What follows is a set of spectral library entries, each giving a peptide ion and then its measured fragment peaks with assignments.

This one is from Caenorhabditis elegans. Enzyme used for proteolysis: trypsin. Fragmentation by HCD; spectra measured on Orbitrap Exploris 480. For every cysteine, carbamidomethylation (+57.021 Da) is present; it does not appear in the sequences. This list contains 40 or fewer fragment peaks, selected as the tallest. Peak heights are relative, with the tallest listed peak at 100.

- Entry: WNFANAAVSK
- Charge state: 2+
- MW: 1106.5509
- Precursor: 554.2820
MZ|Relative intensity|Ion
120.081|12|immonium F
129.102|13|y1-H2O+
130.065|15|
130.086|7|y1-NH3+
132.080|9|
147.112|13|y1+
159.091|100|immonium W
170.059|39|
187.088|9|
197.127|20|
214.097|22|
215.138|29|
218.149|6|
225.120|9|
234.144|24|y2+
243.133|8|
257.124|9|int. ANA
284.101|44|b2-NH3+
301.127|23|b2+
333.209|10|y3+
386.149|8|
404.247|9|y4+
412.190|5|
414.143|7|
475.288|7|y5+
537.256|8|
545.768|10|precursor-NH3++
589.333|18|y6+
606.347|7|
654.294|6|
660.361|37|y7+
733.403|7|
734.402|15|
807.432|45|y8+
814.404|7|
846.438|7|
863.457|8|
864.449|17|
904.448|12|y9-NH3+
921.471|34|y9+
Certainty: almost certain